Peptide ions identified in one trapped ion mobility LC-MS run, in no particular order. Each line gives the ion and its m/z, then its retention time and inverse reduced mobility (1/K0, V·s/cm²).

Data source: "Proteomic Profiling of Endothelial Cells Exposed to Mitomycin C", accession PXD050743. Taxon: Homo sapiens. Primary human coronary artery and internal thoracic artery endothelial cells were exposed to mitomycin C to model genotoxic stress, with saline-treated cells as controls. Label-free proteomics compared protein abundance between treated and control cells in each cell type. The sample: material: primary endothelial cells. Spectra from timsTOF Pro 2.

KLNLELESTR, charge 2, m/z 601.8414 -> 1/K0 0.924, RT 19.8 min
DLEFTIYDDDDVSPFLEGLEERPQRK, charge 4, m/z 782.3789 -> 1/K0 0.958, RT 57.3 min
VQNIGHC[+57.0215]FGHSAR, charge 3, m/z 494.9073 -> 1/K0 0.804, RT 8.9 min
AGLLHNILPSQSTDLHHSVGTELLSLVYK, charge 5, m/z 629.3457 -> 1/K0 0.895, RT 56.3 min
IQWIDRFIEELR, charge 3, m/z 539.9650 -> 1/K0 0.806, RT 58.8 min
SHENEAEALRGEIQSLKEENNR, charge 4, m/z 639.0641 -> 1/K0 0.876, RT 25.2 min
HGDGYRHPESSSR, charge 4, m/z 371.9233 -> 1/K0 0.724, RT 4.2 min
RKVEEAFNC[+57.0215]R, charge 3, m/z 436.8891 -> 1/K0 0.747, RT 7.7 min
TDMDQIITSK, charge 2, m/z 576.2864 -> 1/K0 0.881, RT 21.9 min
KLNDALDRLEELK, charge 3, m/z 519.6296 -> 1/K0 0.827, RT 33.4 min
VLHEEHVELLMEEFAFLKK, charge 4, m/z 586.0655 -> 1/K0 0.885, RT 54.3 min
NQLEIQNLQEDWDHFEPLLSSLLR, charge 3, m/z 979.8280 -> 1/K0 1.040, RT 63.3 min
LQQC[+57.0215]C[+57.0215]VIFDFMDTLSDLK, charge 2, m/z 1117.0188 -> 1/K0 1.234, RT 63.1 min
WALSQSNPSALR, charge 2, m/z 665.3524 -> 1/K0 0.931, RT 27.2 min
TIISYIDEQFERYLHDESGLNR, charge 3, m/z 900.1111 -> 1/K0 1.111, RT 53.1 min
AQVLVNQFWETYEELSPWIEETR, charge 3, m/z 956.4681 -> 1/K0 1.089, RT 62.8 min
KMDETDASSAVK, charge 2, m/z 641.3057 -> 1/K0 0.926, RT 7.8 min
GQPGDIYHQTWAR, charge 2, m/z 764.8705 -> 1/K0 1.026, RT 19.5 min
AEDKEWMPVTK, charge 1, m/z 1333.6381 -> 1/K0 1.548, RT 18.0 min
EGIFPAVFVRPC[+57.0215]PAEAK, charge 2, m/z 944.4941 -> 1/K0 1.162, RT 47.0 min
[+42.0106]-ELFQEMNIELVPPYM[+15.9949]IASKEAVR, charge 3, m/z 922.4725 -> 1/K0 1.107, RT 64.3 min
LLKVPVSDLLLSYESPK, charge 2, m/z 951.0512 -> 1/K0 1.159, RT 53.6 min
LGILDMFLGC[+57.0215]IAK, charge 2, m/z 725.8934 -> 1/K0 0.986, RT 63.7 min
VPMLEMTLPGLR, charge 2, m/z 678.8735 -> 1/K0 0.953, RT 55.7 min
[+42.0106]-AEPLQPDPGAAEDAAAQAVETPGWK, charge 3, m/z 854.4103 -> 1/K0 1.092, RT 50.6 min
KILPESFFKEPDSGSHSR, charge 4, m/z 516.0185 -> 1/K0 0.820, RT 25.7 min
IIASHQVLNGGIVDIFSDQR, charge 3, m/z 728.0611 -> 1/K0 1.001, RT 50.4 min
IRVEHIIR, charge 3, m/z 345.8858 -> 1/K0 0.711, RT 12.6 min
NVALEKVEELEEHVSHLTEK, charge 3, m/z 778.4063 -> 1/K0 1.011, RT 46.9 min
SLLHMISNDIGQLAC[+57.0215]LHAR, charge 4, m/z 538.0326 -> 1/K0 0.812, RT 55.2 min
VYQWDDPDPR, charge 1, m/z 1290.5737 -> 1/K0 1.536, RT 21.0 min
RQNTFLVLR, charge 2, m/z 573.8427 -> 1/K0 0.907, RT 25.5 min
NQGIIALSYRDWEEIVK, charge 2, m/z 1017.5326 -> 1/K0 1.280, RT 54.4 min
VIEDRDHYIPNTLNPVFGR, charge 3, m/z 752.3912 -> 1/K0 0.904, RT 36.5 min
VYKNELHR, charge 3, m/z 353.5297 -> 1/K0 0.690, RT 6.3 min
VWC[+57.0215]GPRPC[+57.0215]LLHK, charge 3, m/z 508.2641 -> 1/K0 0.759, RT 20.9 min
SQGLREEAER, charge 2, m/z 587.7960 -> 1/K0 0.901, RT 6.7 min
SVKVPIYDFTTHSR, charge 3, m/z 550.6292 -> 1/K0 0.856, RT 28.6 min
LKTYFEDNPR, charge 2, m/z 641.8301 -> 1/K0 0.973, RT 15.3 min
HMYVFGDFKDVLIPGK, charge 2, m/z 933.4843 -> 1/K0 1.209, RT 50.3 min
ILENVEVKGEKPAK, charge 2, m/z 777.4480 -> 1/K0 1.052, RT 12.5 min
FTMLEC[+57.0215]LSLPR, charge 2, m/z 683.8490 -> 1/K0 0.937, RT 51.9 min
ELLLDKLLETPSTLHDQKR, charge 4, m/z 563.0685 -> 1/K0 0.821, RT 48.3 min
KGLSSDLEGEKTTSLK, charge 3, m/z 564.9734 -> 1/K0 0.870, RT 13.9 min
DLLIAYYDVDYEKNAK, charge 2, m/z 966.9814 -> 1/K0 1.218, RT 42.8 min
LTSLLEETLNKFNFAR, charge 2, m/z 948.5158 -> 1/K0 1.172, RT 58.7 min
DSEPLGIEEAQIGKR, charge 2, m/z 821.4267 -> 1/K0 1.060, RT 25.4 min
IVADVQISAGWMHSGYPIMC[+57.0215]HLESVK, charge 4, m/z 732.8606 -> 1/K0 0.954, RT 52.6 min
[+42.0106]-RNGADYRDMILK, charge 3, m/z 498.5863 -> 1/K0 0.809, RT 21.4 min
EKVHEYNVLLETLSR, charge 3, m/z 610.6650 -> 1/K0 0.828, RT 37.5 min
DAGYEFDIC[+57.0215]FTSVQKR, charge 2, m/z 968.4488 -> 1/K0 1.128, RT 42.0 min
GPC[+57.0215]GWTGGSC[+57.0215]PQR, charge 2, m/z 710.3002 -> 1/K0 0.940, RT 11.6 min
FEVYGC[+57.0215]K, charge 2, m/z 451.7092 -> 1/K0 0.783, RT 15.2 min
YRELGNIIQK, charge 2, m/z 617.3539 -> 1/K0 0.930, RT 18.2 min
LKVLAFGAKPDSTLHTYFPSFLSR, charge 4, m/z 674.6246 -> 1/K0 0.995, RT 52.7 min
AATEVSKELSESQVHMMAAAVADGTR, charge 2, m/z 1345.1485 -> 1/K0 1.379, RT 37.2 min
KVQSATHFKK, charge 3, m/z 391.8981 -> 1/K0 0.713, RT 5.1 min
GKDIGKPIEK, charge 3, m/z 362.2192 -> 1/K0 0.732, RT 6.6 min
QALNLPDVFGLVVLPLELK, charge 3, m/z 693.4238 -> 1/K0 0.969, RT 64.2 min
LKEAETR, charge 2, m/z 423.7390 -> 1/K0 0.762, RT 3.6 min
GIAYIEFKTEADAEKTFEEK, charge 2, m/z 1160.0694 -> 1/K0 1.279, RT 37.2 min
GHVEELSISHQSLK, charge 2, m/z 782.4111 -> 1/K0 1.058, RT 15.1 min
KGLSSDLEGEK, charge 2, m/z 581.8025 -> 1/K0 0.898, RT 10.1 min
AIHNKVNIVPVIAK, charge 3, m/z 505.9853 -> 1/K0 0.903, RT 22.8 min
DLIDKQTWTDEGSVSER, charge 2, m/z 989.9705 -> 1/K0 1.117, RT 26.3 min